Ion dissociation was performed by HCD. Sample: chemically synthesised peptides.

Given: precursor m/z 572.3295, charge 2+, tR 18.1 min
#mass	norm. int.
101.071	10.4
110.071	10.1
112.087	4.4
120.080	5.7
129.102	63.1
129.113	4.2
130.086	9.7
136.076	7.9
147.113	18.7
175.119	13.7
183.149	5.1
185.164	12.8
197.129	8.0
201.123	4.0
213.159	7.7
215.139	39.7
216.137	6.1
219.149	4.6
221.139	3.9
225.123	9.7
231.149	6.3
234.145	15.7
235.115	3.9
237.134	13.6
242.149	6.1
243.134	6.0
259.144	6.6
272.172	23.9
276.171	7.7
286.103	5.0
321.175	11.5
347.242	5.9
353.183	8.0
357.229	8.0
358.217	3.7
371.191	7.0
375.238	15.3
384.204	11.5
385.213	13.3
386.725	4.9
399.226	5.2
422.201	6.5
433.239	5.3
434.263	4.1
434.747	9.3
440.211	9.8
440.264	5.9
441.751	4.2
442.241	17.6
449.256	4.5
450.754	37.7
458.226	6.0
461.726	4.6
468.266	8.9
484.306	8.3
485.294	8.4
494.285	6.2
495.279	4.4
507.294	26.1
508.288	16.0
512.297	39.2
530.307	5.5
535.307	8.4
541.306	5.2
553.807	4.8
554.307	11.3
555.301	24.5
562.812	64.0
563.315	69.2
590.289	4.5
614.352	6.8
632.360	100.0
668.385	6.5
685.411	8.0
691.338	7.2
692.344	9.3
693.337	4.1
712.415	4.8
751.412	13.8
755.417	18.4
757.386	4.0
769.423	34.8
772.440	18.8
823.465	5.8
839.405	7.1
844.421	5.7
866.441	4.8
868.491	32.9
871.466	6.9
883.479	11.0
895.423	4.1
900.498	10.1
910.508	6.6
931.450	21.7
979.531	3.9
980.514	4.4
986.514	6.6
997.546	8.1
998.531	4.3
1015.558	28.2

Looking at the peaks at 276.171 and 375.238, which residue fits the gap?
Gap of 99.067 observed, consistent with residue mass 99.068 for valine (V).

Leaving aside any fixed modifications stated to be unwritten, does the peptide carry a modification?
Nope.

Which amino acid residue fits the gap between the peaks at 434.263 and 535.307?
Observed difference: 101.044. Matching residue: threonine (T). Residue mass: 101.048.

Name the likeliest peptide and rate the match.
KFVHPTLSSK
P(correct): 99%

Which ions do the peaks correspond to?
  110.07 imm. H
  120.08 imm. F
  129.10 y1-H2O
  130.09 y1-NH3
  147.11 y1
  197.13 internal TL-H2O
  201.12 internal LS
  215.14 internal TL
  216.14 y2-H2O
  234.15 y2
  237.13 internal VH
  259.14 b2-NH3
  276.17 b2
  321.18 y3
  347.24 a3
  357.23 b3-H2O
  358.22 b3-NH3
  375.24 b3
  384.20 internal FVH
  385.21 y7++
  399.23 internal PTLS
  434.26 y4
  434.75 y8++
  484.31 a4
  494.29 b4-H2O
  508.29 y9++
  512.30 b4
  535.31 y5
  614.35 y6-H2O
  632.36 y6
  751.41 y7-H2O
  769.42 y7
  868.49 y8
  910.51 b8
  979.53 b9-H2O
  980.51 b9-NH3
  997.55 b9
  998.53 y9-NH3
  1015.56 y9

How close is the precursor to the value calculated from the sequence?
Error -0.3 ppm vs. calculated m/z 572.3297.

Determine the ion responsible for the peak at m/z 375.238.
For m/z 375.238, the assignment is b3: the first 3 residues (KFV), charge 1+.

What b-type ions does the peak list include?
b2, b3, b4, b8 and b9.

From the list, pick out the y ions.
y1, y2, y3, y4, y5, y6, y7, y8 and y9.